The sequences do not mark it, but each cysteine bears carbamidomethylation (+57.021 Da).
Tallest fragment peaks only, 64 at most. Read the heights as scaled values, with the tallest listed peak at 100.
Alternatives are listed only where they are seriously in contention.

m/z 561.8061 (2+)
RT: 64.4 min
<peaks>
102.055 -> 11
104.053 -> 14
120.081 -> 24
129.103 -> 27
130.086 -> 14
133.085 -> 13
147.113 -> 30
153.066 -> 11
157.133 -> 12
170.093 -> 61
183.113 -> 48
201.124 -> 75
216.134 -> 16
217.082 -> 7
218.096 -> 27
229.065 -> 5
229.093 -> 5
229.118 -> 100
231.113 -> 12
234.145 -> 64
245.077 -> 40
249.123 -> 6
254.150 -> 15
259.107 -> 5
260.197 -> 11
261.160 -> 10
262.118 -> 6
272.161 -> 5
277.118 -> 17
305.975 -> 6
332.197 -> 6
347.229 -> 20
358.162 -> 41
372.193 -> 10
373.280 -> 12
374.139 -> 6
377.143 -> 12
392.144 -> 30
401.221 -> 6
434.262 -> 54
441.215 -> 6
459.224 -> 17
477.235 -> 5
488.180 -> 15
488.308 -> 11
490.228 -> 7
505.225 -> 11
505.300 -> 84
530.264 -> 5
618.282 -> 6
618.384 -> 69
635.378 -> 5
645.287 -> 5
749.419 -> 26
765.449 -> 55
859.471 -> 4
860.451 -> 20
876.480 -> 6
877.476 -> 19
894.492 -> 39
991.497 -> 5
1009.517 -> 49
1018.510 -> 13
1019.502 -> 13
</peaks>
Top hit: LDEFIASISK
Confidence: high, 99%
Could also be: nothing close
Elemental formula: C51H83N11O17
Error: +0.7 ppm
Bond coverage: 9 of 9
From protein: Threonine--tRNA ligase (thrS, Q189B8)
Position in protein: 619-628
Taxon: Clostridioides difficile
Precursor neutral mass: 1121.598 Da
Identified fragments: immonium E 102.06, immonium F 120.08, y1-H2O 129.10, y1-NH3 130.09, y1 147.11, a2 201.12, y2-H2O 216.13, int DE-CO 217.08, b2 229.12, y2 234.15, int DE 245.08, int EF-CO 249.12, int IAS-H2O 254.15, int EF-H2O 259.11, int FI 261.16, int IAS 272.16, int EF 277.12, int FIA 332.20, y3 347.23, b3 358.16, int DEF 392.14, y4 434.26, a4 477.24, b4 505.23, y5 505.30, y6 618.38, y7 765.45, y8-H2O 876.48, y8-NH3 877.48, y8 894.49, y9 1009.52
Probably co-isolated: NMQNFDLLK (2+), giving y2 260.20, y3 373.28, y4 488.31, y5 635.38, y6 749.42

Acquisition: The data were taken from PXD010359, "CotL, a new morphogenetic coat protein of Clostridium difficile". The sample derives from Clostridioides difficile 630. Conditions of this sample: strain: 630; material: spores; extract: total spore proteins, urea 8 M. The digestion used trypsin. Data were collected with HCD fragmentation on Q Exactive HF.